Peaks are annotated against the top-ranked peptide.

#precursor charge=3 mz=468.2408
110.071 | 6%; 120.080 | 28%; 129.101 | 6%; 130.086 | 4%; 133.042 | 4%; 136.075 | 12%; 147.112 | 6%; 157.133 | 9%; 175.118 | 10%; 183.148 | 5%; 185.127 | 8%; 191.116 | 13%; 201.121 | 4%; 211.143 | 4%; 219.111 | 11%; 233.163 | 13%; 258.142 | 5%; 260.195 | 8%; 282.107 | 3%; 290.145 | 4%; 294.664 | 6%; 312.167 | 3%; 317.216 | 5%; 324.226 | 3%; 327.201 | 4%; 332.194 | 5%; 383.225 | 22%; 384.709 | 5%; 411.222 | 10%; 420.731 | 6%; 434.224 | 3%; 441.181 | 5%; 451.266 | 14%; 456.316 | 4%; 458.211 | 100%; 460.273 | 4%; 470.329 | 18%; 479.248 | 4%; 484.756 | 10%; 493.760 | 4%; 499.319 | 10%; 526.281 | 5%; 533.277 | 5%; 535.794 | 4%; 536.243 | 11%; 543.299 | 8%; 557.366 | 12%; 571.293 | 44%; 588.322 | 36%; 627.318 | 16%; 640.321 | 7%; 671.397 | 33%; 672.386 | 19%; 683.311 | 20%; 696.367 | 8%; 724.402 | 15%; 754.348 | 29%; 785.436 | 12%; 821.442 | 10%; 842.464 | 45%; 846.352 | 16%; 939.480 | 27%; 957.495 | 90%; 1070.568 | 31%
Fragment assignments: 147.112 [y1 +K], 260.195 [y2 +L], 470.329 [y4 +PI], 557.366 [y5 +S], 672.386 [y6 +D], 458.211 [b3 +RWD], 571.293 [b4 +L], 846.352 [b6 +C[Carbamidomethyl]D], 129.101 [y1-H2O], 130.086 [y1-NH3], 441.181 [b3-NH3], 543.299 [a4], 324.226 [int. PIL], 133.042 [immonium C(cam)]
Putative IDs: {"RWDLC[Carbamidomethyl]DSPILK": "secure, 99%"}
PTMs: carbamidomethylation on C5 | Elemental formula: C62H99N17O18S | Calculated monoisotopic mass: 1401.7075 Da | Mass error: -4.9 ppm | Cleavages seen: 7 of 10 | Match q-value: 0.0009 | Protein: 1,4-alpha-glucan branching enzyme (PPAR00522_LOCUS14959, A0A7S0YKA0) | Protein positions: 749-759 | Neutral mass: 1401.701 Da

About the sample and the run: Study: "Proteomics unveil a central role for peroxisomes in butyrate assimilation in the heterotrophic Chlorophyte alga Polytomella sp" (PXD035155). The material is from Polytomella sp. SAG 198.80. The digest was prepared with trypsin. Spectrometer: Q Exactive HF.